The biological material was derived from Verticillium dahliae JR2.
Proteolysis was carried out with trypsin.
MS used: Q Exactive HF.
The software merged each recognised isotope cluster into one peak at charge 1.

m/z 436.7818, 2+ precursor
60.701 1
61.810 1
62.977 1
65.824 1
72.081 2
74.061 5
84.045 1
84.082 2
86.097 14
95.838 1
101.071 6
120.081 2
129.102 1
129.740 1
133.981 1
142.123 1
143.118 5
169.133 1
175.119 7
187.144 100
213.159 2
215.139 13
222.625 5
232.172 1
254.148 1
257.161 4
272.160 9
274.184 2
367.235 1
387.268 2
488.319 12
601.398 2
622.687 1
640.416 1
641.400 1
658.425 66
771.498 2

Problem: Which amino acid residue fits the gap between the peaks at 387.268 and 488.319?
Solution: Difference 101.051, in line with threonine (T) (residue mass 101.048).

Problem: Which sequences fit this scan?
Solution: TLGLTIVR - 0.99

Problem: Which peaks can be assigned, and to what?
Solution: y1 = 175.119, y2 = 274.184, y3 = 387.268, y4 = 488.319, y5 = 601.398, y6 = 658.425, y7 = 771.498, b2 = 215.139, b3 = 272.160, y2-NH3 = 257.161, y6-H2O = 640.416, y6-NH3 = 641.400, b3-H2O = 254.148, b4-H2O = 367.235, a1 = 74.061, a2 = 187.144, IV internal = 213.159, immonium V = 72.081, immonium L/I = 86.097

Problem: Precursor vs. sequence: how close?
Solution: From the calculated m/z, 436.7818, an error of -0.1 ppm follows.

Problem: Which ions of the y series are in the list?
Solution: y1, y2, y3, y4, y5, y6 and y7.